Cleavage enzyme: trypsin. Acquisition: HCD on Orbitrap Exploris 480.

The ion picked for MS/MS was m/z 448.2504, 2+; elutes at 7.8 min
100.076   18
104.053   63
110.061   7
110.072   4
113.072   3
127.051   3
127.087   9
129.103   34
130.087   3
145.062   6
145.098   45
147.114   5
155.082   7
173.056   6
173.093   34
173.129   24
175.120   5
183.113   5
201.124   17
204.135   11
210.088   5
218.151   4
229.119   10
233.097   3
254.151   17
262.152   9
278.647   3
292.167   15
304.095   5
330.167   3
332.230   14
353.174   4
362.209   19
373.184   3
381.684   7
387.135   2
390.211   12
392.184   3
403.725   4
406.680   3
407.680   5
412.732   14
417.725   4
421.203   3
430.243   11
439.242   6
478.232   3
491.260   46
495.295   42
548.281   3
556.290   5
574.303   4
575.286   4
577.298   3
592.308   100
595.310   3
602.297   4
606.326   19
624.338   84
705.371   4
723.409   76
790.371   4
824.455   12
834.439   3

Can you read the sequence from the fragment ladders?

Charge 2+ and m/z 448.2504 put the neutral mass of the precursor at 894.486 Da.

Start at 19.018 (water plus a proton) and follow the y series from the C-terminus:
y1 147.114: +128.096 = K
y2 204.135: +57.021 = G
y3 332.230: +128.095 = K
y4 495.295: +163.065 = Y
y5 624.338: +129.043 = E
y6 723.409: +99.071 = V
y7 824.455: +101.046 = T
Step from the last y ion to MH+: 71.04 = A

The peptide assignment is ATVEYKGK, for which the calculated mass is 894.481 Da.

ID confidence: high, 99%
Assigned peaks: 624.338 -> y5, 723.409 -> y6, 145.098 -> a2, 495.295 -> y4, 173.093 -> b2, 129.103 -> y1-18, 173.129 -> internal TV-28, 362.209 -> y6^2+, 606.326 -> y5-18, 201.124 -> internal TV, 254.151 -> b3-18, 292.167 -> internal YK, 412.732 -> y7^2+, 332.230 -> y3, 824.455 -> y7, 204.135 -> y2, 229.119 -> internal VE, 155.082 -> b2-18, 439.242 -> precursor-18^2+, 147.114 -> y1, 183.113 -> internal TV-18, 403.725 -> y7-18^2+, 392.184 -> internal VEY, 330.167 -> internal TVE, 478.232 -> internal EYKG, 130.087 -> y1-17